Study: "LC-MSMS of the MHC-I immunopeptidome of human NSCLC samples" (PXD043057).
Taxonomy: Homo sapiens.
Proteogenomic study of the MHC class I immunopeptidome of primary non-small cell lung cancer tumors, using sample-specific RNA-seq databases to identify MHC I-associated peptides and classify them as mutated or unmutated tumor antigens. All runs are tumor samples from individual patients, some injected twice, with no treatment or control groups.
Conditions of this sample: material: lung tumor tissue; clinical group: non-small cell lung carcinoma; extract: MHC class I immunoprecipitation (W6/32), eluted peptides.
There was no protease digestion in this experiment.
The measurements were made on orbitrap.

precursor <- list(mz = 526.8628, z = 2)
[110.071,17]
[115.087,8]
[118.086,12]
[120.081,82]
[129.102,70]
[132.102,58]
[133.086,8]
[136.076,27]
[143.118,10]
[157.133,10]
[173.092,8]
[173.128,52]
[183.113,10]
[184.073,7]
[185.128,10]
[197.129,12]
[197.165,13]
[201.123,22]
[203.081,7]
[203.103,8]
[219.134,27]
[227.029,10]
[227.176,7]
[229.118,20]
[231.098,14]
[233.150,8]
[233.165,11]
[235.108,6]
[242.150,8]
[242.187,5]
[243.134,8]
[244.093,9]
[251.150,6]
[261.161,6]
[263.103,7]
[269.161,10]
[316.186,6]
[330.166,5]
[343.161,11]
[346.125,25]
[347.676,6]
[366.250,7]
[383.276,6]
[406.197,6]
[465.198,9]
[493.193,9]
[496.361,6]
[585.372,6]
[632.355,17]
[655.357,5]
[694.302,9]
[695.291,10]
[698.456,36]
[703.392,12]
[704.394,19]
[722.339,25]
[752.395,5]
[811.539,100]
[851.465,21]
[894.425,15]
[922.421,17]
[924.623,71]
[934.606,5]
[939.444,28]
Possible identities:
#1 KLLLRLPSL (confident, 99%)
Elemental formula: C50H93N13O11 | Intensity explained: 31% | Bond coverage: 7 of 8 | Observed mass: 1051.711 Da | Order not fixed by the main ion series: R5-L6
Ion assignments:
- 132.102: y1
- 219.134: y2
- 316.186: y3
- 585.372: y5
- 698.456: y6
- 811.539: y7
- 924.623: y8
- 242.187: b2
- 201.123: y2-H2O
- 383.276: internal LLR
- 496.361: internal LLLR